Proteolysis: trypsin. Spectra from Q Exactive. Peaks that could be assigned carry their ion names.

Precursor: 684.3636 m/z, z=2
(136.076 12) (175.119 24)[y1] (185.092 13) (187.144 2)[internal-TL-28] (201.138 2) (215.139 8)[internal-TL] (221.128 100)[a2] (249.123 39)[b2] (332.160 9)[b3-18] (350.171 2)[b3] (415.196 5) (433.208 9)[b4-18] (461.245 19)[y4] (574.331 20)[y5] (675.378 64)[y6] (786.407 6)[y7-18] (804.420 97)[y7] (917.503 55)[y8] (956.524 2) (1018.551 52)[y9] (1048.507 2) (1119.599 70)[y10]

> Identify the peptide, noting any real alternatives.
* TFTTLETLTNAR, probability 99%

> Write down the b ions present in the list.
b2 and b3.

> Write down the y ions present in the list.
y1, y4, y5, y6, y7, y8, y9 and y10.